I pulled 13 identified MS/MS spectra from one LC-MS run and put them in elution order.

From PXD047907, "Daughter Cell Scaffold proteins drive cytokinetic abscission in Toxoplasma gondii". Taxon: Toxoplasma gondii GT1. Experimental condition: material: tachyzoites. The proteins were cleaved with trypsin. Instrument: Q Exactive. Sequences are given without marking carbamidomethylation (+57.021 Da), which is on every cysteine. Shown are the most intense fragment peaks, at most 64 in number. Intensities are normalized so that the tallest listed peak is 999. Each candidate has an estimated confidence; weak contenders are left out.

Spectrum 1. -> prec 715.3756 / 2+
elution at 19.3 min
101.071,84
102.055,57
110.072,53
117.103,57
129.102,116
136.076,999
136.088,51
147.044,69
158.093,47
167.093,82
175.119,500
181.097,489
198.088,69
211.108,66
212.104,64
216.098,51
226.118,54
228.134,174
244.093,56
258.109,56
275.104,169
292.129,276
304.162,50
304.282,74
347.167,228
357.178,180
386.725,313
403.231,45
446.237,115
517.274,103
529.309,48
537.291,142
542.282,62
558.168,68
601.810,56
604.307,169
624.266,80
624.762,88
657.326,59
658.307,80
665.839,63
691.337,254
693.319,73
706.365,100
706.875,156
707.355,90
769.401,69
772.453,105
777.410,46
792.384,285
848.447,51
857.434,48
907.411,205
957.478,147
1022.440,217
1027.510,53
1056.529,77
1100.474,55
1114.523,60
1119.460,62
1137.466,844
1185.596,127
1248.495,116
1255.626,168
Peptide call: VQEVSDVNRVER (0.99)
Monoisotopic mass: 1428.7321 Da
Species: Toxoplasma gondii
Labelled peaks: imm Q at 101.071 | imm E at 102.055 | y1-NH3 at 158.093 | y1 at 175.119 | b2-NH3 at 211.108 | b2 at 228.134 | y2 at 304.162 | b3 at 357.178 | y6 2+ at 386.725 | y3 at 403.231 | y9 2+ at 537.291 | y10 2+ at 601.810 | y11-NH3 2+ at 657.326 | b6 at 658.307 | y11 2+ at 665.839 | precursor-H2O 2+ at 706.365 | y6 at 772.453 | y8-NH3 at 957.478 | b9 at 1027.510 | y9-NH3 at 1056.529 | y10-NH3 at 1185.596 | b11 at 1255.626
Likely interfering peptide: YQDDDTSSAVGDR [z=2] - b2 at 292.129 | y3 at 347.167 | y4 at 446.237 | y5 at 517.274 | y6 at 604.307 | y7 at 691.337 | y8 at 792.384 | y9 at 907.411 | y10 at 1022.440 | y11 at 1137.466

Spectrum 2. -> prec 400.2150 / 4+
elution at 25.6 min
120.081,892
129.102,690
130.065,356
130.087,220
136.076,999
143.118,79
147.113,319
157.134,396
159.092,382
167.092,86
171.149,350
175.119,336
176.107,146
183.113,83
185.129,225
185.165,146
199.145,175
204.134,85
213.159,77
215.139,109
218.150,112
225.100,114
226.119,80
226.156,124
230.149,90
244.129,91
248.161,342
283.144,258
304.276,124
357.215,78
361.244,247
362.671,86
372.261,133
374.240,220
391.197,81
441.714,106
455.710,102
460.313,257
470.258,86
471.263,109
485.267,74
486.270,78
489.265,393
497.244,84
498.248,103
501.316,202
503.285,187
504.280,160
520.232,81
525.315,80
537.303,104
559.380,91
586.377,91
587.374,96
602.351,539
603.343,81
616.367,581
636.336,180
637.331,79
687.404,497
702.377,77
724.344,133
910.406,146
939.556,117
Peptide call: KGHEQGSWEVVLTK (0.99)
Monoisotopic mass: 1596.8260 Da
Species: Toxoplasma gondii
Labelled peaks: y1-H2O at 129.102 | y1-NH3 at 130.087 | y1 at 147.113 | imm W at 159.092 | y2-H2O at 230.149 | y2 at 248.161 | y3 at 361.244 | b7 2+ at 362.671 | b8 2+ at 455.710 | y4 at 460.313 | b9 2+ at 520.232 | y5 at 559.380 | b7 at 724.344 | b8 at 910.406

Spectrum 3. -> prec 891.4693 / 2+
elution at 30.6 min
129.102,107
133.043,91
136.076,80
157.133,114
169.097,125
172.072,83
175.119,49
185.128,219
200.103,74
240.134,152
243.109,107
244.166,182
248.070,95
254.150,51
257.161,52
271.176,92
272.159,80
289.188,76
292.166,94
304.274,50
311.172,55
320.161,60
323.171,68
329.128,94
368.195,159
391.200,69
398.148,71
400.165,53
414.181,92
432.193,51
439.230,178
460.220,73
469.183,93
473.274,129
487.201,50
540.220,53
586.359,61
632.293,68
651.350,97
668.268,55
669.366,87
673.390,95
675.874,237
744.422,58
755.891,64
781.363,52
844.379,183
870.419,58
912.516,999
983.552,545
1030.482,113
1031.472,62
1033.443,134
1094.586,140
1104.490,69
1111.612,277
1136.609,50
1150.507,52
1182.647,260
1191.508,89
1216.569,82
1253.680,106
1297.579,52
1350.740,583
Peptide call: ALSCPAAQAPAASLGTAPK (0.99)
Monoisotopic mass: 1780.9142 Da
Species: Toxoplasma gondii
Labelled peaks: y1-H2O at 129.102 | imm C(cam) at 133.043 | a2 at 157.133 | PA internal at 169.097 | b2 at 185.128 | AQ internal at 200.103 | PAA internal at 240.134 | y2 at 244.166 | SC internal at 248.070 | b3-H2O at 254.150 | b3 at 272.159 | APAA internal at 311.172 | CPA internal at 329.128 | PAAQ internal at 368.195 | CPAA internal at 400.165 | b4-H2O at 414.181 | b4 at 432.193 | PAAQA internal at 439.230 | y5 at 473.274 | y6 at 586.359 | y7 at 673.390 | y15 2+ at 675.874 | y8 at 744.422 | y16 2+ at 755.891 | b8-H2O at 781.363 | b9 at 870.419 | y10 at 912.516 | y11 at 983.552 | y12-NH3 at 1094.586 | y12 at 1111.612 | y13 at 1182.647 | y14 at 1253.680 | y15 at 1350.740

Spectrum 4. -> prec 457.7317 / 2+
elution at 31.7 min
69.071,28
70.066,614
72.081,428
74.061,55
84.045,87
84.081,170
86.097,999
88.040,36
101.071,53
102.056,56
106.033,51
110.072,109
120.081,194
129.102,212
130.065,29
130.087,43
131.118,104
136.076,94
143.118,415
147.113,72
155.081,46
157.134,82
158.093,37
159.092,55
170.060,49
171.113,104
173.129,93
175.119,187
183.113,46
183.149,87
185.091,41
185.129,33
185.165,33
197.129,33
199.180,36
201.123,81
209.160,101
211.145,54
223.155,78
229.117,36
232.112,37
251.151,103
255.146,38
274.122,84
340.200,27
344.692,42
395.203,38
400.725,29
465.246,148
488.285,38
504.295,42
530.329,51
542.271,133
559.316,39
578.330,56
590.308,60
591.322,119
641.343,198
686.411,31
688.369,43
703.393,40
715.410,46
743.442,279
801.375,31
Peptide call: LCVFYGR (0.98)
Monoisotopic mass: 913.4480 Da
Species: Toxoplasma gondii
Labelled peaks: imm V at 72.081 | imm L/I at 86.097 | imm F at 120.081 | imm Y at 136.076 | y1-NH3 at 158.093 | y1 at 175.119 | b2 at 274.122 | y3 at 395.203 | y4 at 542.271 | y5 at 641.343 | y6 at 801.375

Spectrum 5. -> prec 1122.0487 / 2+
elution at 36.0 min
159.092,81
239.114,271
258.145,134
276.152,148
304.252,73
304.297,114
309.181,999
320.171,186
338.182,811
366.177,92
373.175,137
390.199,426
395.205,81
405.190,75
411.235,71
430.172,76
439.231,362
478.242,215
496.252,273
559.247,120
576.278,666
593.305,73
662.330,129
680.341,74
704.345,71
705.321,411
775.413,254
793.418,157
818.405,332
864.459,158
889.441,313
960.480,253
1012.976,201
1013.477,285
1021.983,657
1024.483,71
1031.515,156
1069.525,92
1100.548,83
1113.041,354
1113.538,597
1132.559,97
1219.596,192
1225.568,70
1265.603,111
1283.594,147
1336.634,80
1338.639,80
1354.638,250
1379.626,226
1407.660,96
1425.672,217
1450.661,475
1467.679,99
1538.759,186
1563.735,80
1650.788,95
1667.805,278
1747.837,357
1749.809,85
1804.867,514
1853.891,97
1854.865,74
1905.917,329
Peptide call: TVHTGPSIACSTAAALEWNEK (0.99)
Monoisotopic mass: 2242.0688 Da
Species: Toxoplasma gondii
Labelled peaks: imm W at 159.092 | HT internal at 239.114 | y2-H2O at 258.145 | y2 at 276.152 | b3-H2O at 320.171 | b3 at 338.182 | y3-NH3 at 373.175 | y3 at 390.199 | VHTG internal at 395.205 | a4 at 411.235 | EWN internal at 430.172 | b4 at 439.231 | b5-H2O at 478.242 | b5 at 496.252 | y4-NH3 at 559.247 | y4 at 576.278 | b6 at 593.305 | b7-H2O at 662.330 | b7 at 680.341 | b15-H2O 2+ at 704.345 | y5 at 705.321 | b8-H2O at 775.413 | b8 at 793.418 | y6 at 818.405 | b9 at 864.459 | y7 at 889.441 | y8 at 960.480 | y19-H2O 2+ at 1012.976 | y19-NH3 2+ at 1013.477 | y19 2+ at 1021.983 | b10 at 1024.483 | y9 at 1031.515 | precursor-H2O 2+ at 1113.041 | precursor-NH3 2+ at 1113.538 | y10 at 1132.559 | y11 at 1219.596 | b13-H2O at 1265.603 | b13 at 1283.594 | b14-H2O at 1336.634 | b14 at 1354.638 | y12 at 1379.626 | b15-H2O at 1407.660 | b15 at 1425.672 | y13 at 1450.661 | b16 at 1538.759 | y14 at 1563.735 | y15 at 1650.788 | b17 at 1667.805 | y16 at 1747.837 | y17 at 1804.867 | b18 at 1853.891 | y18 at 1905.917

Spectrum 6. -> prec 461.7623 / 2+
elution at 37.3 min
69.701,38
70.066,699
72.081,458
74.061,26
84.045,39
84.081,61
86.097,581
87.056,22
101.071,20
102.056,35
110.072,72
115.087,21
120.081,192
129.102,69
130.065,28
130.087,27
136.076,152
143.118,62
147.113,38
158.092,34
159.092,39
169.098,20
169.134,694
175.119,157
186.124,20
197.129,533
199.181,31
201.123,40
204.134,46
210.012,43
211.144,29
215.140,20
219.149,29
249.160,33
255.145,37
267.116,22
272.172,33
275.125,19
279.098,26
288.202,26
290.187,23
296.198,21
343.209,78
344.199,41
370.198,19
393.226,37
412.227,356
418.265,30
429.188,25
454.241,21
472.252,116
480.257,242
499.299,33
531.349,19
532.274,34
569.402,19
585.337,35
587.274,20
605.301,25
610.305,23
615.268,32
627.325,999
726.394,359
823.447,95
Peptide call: VPVFSFAR (0.99)
Monoisotopic mass: 921.5072 Da
Species: Toxoplasma gondii
Labelled peaks: imm P at 70.066 | imm V at 72.081 | imm F at 120.081 | y1-NH3 at 158.092 | a2 at 169.134 | y1 at 175.119 | b2 at 197.129 | b3 at 296.198 | PVF internal at 344.199 | y3 at 393.226 | y7 2+ at 412.227 | y4 at 480.257 | y5-NH3 at 610.305 | y5 at 627.325 | y6 at 726.394 | y7 at 823.447

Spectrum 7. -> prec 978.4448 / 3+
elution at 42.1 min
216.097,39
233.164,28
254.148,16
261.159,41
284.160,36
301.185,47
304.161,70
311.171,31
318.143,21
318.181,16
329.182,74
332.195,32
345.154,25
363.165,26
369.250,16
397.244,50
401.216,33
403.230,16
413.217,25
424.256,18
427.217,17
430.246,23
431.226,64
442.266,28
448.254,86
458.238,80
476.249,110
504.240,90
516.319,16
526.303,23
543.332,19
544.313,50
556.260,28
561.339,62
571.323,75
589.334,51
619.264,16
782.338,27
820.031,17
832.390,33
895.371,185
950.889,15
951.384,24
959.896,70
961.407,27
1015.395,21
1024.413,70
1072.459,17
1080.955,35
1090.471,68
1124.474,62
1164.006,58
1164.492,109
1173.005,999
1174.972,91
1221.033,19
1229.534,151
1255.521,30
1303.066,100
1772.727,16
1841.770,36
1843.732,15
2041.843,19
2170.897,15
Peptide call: GSALFLPSLEEPANAACDEEGRDAEER (0.99)
Monoisotopic mass: 2932.3145 Da
Species: Toxoplasma gondii
Labelled peaks: b3 at 216.097 | LF-CO internal at 233.164 | LF internal at 261.159 | a4 at 301.185 | y2 at 304.161 | b4-H2O at 311.171 | b4 at 329.182 | ALF internal at 332.195 | PSLE internal at 427.217 | a5 at 448.254 | b5-H2O at 458.238 | b5 at 476.249 | y4 at 504.240 | PSLEE internal at 556.260 | a6 at 561.339 | b6-H2O at 571.323 | b6 at 589.334 | y5 at 619.264 | y7 at 832.390 | y16 2+ at 895.371 | y17-H2O 2+ at 950.889 | y17-NH3 2+ at 951.384 | y17 2+ at 959.896 | y18 2+ at 1024.413 | y9-H2O at 1072.459 | y19 2+ at 1080.955 | y9 at 1090.471 | y20 2+ at 1124.474 | y21-H2O 2+ at 1164.006 | y21-NH3 2+ at 1164.492 | y21 2+ at 1173.005 | y22-NH3 2+ at 1221.033 | y22 2+ at 1229.534 | y23 2+ at 1303.066 | y16-NH3 at 1772.727

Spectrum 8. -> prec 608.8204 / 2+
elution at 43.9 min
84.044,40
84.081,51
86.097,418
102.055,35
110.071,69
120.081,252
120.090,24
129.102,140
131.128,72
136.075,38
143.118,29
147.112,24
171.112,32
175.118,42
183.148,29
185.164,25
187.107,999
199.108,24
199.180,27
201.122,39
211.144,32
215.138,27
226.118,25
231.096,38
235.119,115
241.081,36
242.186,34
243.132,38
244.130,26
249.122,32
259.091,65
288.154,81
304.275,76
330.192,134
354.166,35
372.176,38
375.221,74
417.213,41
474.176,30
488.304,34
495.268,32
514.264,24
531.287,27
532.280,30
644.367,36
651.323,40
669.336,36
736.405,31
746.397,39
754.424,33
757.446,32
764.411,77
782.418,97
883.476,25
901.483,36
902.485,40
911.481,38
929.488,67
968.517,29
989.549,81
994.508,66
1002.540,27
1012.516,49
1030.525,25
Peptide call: HPLFSSLFTPA (0.99)
Monoisotopic mass: 1215.6288 Da
Species: Toxoplasma gondii
Labelled peaks: imm L/I at 86.097 | imm H at 110.071 | imm F at 120.081 | TP-CO internal at 171.112 | PL-CO internal at 183.148 | y2 at 187.107 | TP internal at 199.108 | SL internal at 201.122 | PL internal at 211.144 | b2 at 235.119 | FT internal at 249.122 | y3 at 288.154 | b3-H2O at 330.192 | y4-H2O at 417.213 | b4 at 495.268 | b6-H2O at 651.323 | b6 at 669.336 | a7 at 754.424 | b7-H2O at 764.411 | b7 at 782.418 | b8-H2O at 911.481 | b8 at 929.488 | a9 at 1002.540 | b9-H2O at 1012.516 | b9 at 1030.525

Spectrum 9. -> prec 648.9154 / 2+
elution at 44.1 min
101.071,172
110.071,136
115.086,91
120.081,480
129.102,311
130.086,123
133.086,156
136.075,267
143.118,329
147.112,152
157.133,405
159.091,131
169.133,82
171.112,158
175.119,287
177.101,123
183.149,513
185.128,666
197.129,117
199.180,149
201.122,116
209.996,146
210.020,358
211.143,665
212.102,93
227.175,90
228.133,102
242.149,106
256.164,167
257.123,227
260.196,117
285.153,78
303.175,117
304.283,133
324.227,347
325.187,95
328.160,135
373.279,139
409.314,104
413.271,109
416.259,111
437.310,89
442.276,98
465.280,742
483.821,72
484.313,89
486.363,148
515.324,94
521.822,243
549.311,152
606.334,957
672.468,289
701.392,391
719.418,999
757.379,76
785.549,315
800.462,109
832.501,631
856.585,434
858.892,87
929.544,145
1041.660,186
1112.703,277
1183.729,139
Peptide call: IAAGQAISVLLLK (0.99)
Monoisotopic mass: 1295.8177 Da
Species: Toxoplasma gondii
Labelled peaks: imm Q at 101.071 | y1-H2O at 129.102 | y1-NH3 at 130.086 | y1 at 147.112 | a2 at 157.133 | b2 at 185.128 | b3 at 256.164 | AGQ internal at 257.123 | y2 at 260.196 | AAGQ internal at 328.160 | y3 at 373.279 | ISVL internal at 413.271 | y9-H2O 2+ at 483.821 | y9-NH3 2+ at 484.313 | y4 at 486.363 | y6 at 672.468 | y7 at 785.549 | y8 at 856.585 | y10 at 1041.660 | y11 at 1112.703 | y12 at 1183.729

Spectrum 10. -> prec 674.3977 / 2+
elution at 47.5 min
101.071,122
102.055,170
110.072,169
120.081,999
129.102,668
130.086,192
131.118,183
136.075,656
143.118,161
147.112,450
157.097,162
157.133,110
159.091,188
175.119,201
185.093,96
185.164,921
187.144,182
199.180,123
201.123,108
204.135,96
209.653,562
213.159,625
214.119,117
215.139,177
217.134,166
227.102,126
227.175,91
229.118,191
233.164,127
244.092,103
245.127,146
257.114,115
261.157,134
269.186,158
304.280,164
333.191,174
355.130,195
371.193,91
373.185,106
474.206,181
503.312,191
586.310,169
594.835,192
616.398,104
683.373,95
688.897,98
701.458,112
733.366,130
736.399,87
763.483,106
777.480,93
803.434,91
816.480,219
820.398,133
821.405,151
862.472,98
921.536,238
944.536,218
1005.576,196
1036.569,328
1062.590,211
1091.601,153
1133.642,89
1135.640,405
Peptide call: VLVDGTFLTAALK (0.99)
Monoisotopic mass: 1346.7810 Da
Species: Toxoplasma gondii
Labelled peaks: imm F at 120.081 | y1-H2O at 129.102 | y1-NH3 at 130.086 | y1 at 147.112 | a2 at 185.164 | b2 at 213.159 | y5 at 503.312 | y6 at 616.398 | y7 at 763.483 | y9 at 921.536 | y10 at 1036.569 | y11 at 1135.640

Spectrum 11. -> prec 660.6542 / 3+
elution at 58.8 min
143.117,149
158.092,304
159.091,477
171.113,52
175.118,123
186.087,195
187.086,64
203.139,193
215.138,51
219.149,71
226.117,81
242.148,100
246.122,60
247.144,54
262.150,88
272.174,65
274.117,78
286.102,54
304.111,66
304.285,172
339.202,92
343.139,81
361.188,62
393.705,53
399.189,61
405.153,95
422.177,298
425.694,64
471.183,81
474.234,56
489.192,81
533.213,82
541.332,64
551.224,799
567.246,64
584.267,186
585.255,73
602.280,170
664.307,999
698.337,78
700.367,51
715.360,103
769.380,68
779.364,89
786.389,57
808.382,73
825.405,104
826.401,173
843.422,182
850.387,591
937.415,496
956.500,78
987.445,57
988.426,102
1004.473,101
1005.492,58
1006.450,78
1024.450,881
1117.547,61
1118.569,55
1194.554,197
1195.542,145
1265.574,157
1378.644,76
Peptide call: NASDTILAGISSWIECSR (0.99)
Monoisotopic mass: 1978.9418 Da
Species: Toxoplasma gondii
Labelled peaks: GI-CO internal at 143.117 | a2 at 158.092 | imm W at 159.091 | GI internal at 171.113 | y1 at 175.118 | b2 at 186.087 | TI internal at 215.138 | LAG internal at 242.148 | SW-CO internal at 246.122 | y2 at 262.150 | SW internal at 274.117 | SDT-H2O internal at 286.102 | SDT internal at 304.111 | y3-NH3 at 405.153 | y3 at 422.177 | y6 2+ at 425.694 | b5-H2O at 471.183 | ISSW internal at 474.234 | b5 at 489.192 | y4-H2O at 533.213 | y4 at 551.224 | b6-H2O at 584.267 | b6-NH3 at 585.255 | b6 at 602.280 | y5 at 664.307 | b7-NH3 at 698.337 | b7 at 715.360 | b8-NH3 at 769.380 | b8 at 786.389 | b9-H2O at 825.405 | b9-NH3 at 826.401 | b9 at 843.422 | y6 at 850.387 | y7 at 937.415 | b10 at 956.500 | y8-H2O at 1006.450 | y8 at 1024.450 | y10 at 1194.554

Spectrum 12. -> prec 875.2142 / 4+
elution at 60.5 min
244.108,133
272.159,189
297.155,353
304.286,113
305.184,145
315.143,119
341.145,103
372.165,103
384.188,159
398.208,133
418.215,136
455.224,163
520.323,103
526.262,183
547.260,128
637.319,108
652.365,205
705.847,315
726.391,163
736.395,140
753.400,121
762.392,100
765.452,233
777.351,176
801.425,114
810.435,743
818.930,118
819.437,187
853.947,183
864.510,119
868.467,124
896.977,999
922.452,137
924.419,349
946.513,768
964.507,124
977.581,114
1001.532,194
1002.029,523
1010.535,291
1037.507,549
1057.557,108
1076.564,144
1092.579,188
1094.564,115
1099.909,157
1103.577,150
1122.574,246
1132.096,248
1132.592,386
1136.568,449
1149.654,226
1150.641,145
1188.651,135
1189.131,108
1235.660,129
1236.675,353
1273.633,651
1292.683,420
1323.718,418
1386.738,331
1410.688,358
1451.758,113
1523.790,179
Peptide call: SIAGPDGKPLADLGWQVGVILHHVLFTEEWGR (0.99)
Monoisotopic mass: 3496.8256 Da
Labelled peaks: GW internal at 244.108 | b3 at 272.159 | WQ internal at 315.143 | AGPD internal at 341.145 | GWQ internal at 372.165 | y3 at 418.215 | y4 at 547.260 | y10 2+ at 637.319 | y11 2+ at 705.847 | y12 2+ at 762.392 | y6 at 777.351 | y13 2+ at 818.930 | y13 2+ iso1 at 819.437 | y14 2+ at 868.467 | y15 2+ at 896.977 | y7 at 924.419 | y16 2+ at 946.513 | y17-H2O 2+ at 1001.532 | y17-NH3 2+ at 1002.029 | y17 2+ at 1010.535 | y8 at 1037.507 | y18-H2O 2+ at 1094.564 | y30 3+ at 1099.909 | y18 2+ at 1103.577 | b12 at 1122.574 | y19 2+ at 1132.096 | y19 2+ iso1 at 1132.592 | y9 at 1136.568 | b13 at 1235.660 | y10 at 1273.633 | b14 at 1292.683 | y24 2+ at 1386.738 | y11 at 1410.688 | y12 at 1523.790

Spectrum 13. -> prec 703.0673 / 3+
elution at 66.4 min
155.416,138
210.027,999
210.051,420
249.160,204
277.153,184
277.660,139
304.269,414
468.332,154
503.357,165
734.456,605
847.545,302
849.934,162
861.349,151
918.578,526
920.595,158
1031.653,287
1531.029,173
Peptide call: IYSVDAAVEQIALGLYLIR (0.90)
Monoisotopic mass: 2106.1725 Da
Species: Toxoplasma gondii
Labelled peaks: a2 at 249.160 | b2 at 277.153 | y6 at 734.456 | y7 at 847.545 | y8 at 918.578 | y9 at 1031.653